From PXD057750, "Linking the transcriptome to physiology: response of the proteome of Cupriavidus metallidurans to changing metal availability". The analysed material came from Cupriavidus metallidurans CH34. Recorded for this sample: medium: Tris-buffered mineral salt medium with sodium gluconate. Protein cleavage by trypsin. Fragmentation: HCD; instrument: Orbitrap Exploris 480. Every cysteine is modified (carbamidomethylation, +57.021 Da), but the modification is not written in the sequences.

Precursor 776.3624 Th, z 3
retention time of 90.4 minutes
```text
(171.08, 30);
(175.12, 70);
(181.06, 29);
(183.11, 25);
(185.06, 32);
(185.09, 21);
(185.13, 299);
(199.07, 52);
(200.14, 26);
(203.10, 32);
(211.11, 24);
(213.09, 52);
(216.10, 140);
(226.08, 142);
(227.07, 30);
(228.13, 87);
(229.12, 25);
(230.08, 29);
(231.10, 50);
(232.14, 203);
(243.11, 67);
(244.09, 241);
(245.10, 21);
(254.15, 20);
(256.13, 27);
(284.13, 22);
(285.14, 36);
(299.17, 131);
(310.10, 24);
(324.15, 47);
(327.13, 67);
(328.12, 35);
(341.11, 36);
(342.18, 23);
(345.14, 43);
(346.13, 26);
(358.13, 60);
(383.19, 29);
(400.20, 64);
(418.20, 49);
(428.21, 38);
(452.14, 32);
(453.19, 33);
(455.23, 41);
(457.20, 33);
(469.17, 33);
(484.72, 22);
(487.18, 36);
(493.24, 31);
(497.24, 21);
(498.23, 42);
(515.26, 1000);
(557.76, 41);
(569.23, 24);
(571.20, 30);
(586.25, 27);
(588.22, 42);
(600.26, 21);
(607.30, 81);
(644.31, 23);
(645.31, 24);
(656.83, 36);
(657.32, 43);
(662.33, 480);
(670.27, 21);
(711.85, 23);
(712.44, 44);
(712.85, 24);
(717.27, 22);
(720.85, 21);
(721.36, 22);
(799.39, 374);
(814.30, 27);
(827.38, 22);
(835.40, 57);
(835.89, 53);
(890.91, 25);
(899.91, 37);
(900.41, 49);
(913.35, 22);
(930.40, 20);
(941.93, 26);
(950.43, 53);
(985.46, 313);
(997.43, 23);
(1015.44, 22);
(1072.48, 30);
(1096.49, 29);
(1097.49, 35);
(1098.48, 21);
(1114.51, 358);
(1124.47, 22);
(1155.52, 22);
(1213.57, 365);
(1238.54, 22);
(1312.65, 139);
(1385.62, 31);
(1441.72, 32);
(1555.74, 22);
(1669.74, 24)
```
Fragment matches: 175.12: y1 +R, 232.14: y2 +G, 418.20: y4 +GE, 515.26: y5 +P, 662.33: y6 +F, 799.39: y7 +H, 400.20: y7(2+), 985.46: y8 +W, 493.24: y8(2+), 557.76: y9(2+) +E, 607.30: y10(2+) +V, 1312.65: y11 +V, 656.83: y11(2+), 720.85: y12(2+) +Q, 1669.74: y14 +DN, 835.40: y14(2+), 899.91: y15(2+) +E, 950.43: y16(2+) +T, 185.13: b2 +AL, 299.17: b3 +N, 428.21: b4 +E, 1015.44: b9, 1114.51: b10 +V, 1213.57: b11 +V, 497.24: y5-H2O, 498.23: y5-NH3, 644.31: y6-H2O, 645.31: y6-NH3, 484.72: y8-NH3(2+), 711.85: y12-H2O(2+), 890.91: y15-H2O(2+), 941.93: y16-NH3(2+), 997.43: b9-H2O, 1096.49: b10-H2O, 1097.49: b10-NH3, 200.14: int(LN-CO), 203.10: int(ET-CO), 211.11: int(VE-H2O), 213.09: int(ET-H2O), 216.10: int(NE-CO), 226.08: int(NE-H2O), 228.13: int(LN), 229.12: int(VE), 230.08: int(DN), 231.10: int(ET), 243.11: int(NQ), 244.09: int(NE), 284.13: int(PGE), 285.14: int(HF), 324.15: int(WH), 327.13: int(NET-H2O), 328.12: int(TED-H2O), 342.18: int(NQV), 345.14: int(NET), 346.13: int(TED), 453.19: int(EWH), 457.20: int(DNQV), 487.18: int(EDNQ), 600.26: int(EWHF), 657.32: y11(2+)+i, 721.36: y12(2+)+i, 900.41: y15(2+)+i
Best match: ALNETEDNQVVEWHFPGEGR
Estimated probability: 99%
Molecular formula: C101H147N29O35
Calculated monoisotopic mass: 2326.0614 Da
Error: +1.7 ppm
Protein match: Surface antigen domain-containing protein (Rmet_4756, Q1LE08)
Taxon: Cupriavidus metallidurans